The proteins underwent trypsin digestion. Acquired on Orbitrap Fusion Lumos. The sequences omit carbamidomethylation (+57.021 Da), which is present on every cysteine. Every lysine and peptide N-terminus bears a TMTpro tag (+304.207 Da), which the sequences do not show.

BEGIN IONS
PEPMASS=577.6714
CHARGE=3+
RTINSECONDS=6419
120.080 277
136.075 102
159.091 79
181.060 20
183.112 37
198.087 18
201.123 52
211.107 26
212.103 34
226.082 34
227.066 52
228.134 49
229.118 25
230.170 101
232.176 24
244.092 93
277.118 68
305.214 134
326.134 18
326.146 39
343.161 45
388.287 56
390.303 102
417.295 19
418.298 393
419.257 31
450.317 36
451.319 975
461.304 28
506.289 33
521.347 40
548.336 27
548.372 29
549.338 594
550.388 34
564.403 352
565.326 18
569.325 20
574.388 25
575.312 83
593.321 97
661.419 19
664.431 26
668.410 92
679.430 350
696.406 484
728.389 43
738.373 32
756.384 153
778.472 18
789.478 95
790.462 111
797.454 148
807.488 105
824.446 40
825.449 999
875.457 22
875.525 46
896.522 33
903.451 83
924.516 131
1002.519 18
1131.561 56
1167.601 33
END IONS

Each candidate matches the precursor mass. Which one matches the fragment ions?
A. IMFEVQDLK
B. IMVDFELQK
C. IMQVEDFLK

A: IMFEVQDLK.

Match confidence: secure
Peak annotations:
ion	m/z
imm(F)	120.080
internal-EV-CO	201.123
internal-EV-H2O	211.107
internal-VQ	228.134
internal-EV	229.118
internal-QD	244.092
internal-FE	277.118
whole tag	305.214
internal-VQD	343.161
a1	390.303
b1	418.298
y1	451.319
a2	521.347
b2	549.338
y2	564.403
y3-H2O	661.419
a3	668.410
y3	679.430
b3	696.406
y4-H2O	789.478
y4-NH3	790.462
a4	797.454
y4	807.488
b4	825.449
a5	896.522
b5	924.516
b7	1167.601